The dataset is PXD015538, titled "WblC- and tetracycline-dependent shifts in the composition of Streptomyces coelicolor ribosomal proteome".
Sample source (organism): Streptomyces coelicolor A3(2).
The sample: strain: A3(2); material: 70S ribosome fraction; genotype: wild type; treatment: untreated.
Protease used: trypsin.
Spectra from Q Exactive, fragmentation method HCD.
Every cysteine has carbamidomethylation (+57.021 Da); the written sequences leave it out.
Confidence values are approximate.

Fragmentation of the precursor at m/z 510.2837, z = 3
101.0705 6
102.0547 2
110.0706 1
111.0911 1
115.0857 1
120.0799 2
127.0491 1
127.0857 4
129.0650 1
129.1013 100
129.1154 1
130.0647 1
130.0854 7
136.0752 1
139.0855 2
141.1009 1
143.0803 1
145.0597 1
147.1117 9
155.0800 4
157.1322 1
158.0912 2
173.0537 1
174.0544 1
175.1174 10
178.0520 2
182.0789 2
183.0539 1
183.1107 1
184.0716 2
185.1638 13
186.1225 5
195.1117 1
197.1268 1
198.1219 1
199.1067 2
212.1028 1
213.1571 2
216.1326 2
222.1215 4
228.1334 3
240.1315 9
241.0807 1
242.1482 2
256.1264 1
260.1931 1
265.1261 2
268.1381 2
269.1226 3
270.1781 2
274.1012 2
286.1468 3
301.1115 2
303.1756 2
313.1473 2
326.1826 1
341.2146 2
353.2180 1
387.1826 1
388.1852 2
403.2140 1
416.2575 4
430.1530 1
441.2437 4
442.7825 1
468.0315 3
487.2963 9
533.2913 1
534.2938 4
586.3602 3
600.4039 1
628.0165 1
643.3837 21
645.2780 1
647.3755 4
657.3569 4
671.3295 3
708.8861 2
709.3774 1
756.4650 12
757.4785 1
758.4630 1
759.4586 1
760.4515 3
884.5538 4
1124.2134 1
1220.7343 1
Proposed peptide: SKGDQEKLGVAIQR (0.98)
Mods: none
Formula: C64H113N21O22
Calculated monoisotopic mass: 1527.8369 Da
Mass error: -5.0 ppm
Cleavages seen: 9 of 13
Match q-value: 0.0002
From protein: Elongation factor G 1 (fusA, P40173)
Protein positions: 429-442
Observed mass: 1527.829 Da
Order not fixed by the main ion series: S1-K2, G3-E6
Assigned peaks:
- 175.12: y1
- 303.18: y2
- 416.26: y3
- 487.30: y4
- 586.36: y5
- 643.38: y6
- 756.47: y7
- 884.55: y8
- 442.78: y8²⁺
- 657.36: y12²⁺
- 216.13: b2
- 645.28: b6
- 158.09: y1-NH3
- 286.15: y2-NH3
- 198.12: b2-H2O
- 199.11: b2-NH3
- 256.13: b3-NH3
- 228.13: GVA internal
- 270.18: LGV internal
- 301.11: GDQ internal
- 341.21: LGVA internal
- 430.15: GDQE internal
- 101.07: imm. Q
- 102.05: imm. E